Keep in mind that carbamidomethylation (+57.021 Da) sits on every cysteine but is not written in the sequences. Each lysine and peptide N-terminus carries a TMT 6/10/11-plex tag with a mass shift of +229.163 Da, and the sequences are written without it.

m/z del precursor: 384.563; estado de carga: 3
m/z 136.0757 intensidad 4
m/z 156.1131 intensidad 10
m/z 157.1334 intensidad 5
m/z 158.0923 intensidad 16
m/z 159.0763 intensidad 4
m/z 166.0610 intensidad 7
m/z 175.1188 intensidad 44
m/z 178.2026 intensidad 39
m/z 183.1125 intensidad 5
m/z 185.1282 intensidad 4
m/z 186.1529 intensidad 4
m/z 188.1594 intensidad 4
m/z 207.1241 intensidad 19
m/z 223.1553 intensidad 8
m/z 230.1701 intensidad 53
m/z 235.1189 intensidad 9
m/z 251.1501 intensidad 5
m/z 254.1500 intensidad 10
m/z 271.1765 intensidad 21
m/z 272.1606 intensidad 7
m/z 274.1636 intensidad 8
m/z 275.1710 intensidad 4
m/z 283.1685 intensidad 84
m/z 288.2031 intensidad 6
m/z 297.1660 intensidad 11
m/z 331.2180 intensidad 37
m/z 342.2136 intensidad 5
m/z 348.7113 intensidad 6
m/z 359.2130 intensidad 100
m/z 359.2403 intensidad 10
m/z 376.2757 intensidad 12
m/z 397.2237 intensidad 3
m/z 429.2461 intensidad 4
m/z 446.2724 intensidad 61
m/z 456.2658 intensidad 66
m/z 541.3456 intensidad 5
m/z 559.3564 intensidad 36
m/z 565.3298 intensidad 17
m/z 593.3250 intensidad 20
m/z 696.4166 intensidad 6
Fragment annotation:
| m/z | ion |
|---|---|
| 175.1188 | y(1) |
| 288.2031 | y(2) |
| 359.2403 | y(3) |
| 446.2724 | y(4) |
| 559.3564 | y(5) |
| 696.4166 | y(6) |
| 348.7113 | y(6)^2 |
| 359.2130 | b(1) |
| 456.2658 | b(2) |
| 593.3250 | b(3) |
| 297.1660 | b(3)^2 |
| 397.2237 | b(5)^2 |
| 158.0923 | y(1)-NH3 |
| 271.1765 | y(2)-NH3 |
| 342.2136 | y(3)-NH3 |
| 429.2461 | y(4)-NH3 |
| 541.3456 | y(5)-H2O |
| 331.2180 | a(1) |
| 565.3298 | a(3) |
| 157.1334 | AL-CO internal |
| 159.0763 | SA internal |
| 185.1282 | AL internal |
| 207.1241 | PH-CO internal |
| 223.1553 | HI-CO internal |
| 235.1189 | PH internal |
| 251.1501 | HI internal |
| 254.1500 | ISA-H2O internal |
| 272.1606 | ISA internal |
| 230.1701 | cleaved tag |
Best candidate: EPHISALR
ID confidence: confident, 99%
Close rivals: n/a
Modified residues: only the fixed ones
Formula: C48[13C]4H87N14[15N]O14
Explained intensity: 77%
Bond coverage: 7 of 7
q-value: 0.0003
Source protein: Prolyl 3-hydroxylase OGFOD1 (Ogfod1, Q3U0K8)
Taxon: Mus musculus
Measured neutral mass: 1150.667 Da
Stretches of unproven order: none

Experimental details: Sample species: Mus musculus. Recorded for this sample: run type: fraction series; material: liver; genotype: Hlcs floxed; time: 24 h fasted; tmt mix: eGFP-injected control and iCre-injected Hlcs liver knockout; fraction: 18. Enzyme: trypsin. Fragmentation by HCD; spectra measured on Orbitrap Fusion Lumos.